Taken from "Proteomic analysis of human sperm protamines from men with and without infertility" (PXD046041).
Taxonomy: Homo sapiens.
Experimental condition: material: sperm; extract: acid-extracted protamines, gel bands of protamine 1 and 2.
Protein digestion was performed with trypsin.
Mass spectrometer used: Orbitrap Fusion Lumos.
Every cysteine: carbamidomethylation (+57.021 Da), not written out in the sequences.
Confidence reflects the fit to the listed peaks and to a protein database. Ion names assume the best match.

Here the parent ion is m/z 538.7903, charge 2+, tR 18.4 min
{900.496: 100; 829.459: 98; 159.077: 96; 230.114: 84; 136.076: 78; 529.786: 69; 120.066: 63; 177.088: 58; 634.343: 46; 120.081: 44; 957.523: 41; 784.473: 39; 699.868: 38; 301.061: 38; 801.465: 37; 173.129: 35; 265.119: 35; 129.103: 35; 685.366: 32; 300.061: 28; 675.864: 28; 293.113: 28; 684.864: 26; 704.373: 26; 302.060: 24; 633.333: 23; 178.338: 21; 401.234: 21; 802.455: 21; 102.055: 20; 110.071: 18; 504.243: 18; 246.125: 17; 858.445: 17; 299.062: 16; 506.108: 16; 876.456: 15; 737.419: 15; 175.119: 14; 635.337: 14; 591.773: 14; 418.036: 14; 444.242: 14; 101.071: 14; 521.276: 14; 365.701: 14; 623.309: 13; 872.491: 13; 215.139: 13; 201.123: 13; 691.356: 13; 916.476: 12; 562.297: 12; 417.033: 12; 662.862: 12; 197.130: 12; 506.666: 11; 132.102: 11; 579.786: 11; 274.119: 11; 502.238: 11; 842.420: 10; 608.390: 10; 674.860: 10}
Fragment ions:
900.496  b8
829.459  b7
159.077  y2-H2O
230.114  y3-H2O
136.076  Imm-Y
529.786  parent-H2O^2+
120.066  y1
177.088  y2
957.523  b9
784.473  y8
801.465  a7
265.119  a2
293.113  b2
633.333  b5
102.055  y1-H2O
444.242  y5
365.701  b6^2+
562.297  b4
197.130  internal PV
Candidates:
#1 YELRAPVAGT | 99%
Elemental formula: C48H77N13O15
Mass error: -0.2 ppm
Intensity explained: 51%
Backbone bonds with an ion: 7 of 9
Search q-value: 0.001
Protein match: Phosphatidylethanolamine-binding protein 1 (PEBP1, P30086)
Protein positions: 158-167
Observed mass: 1075.566 Da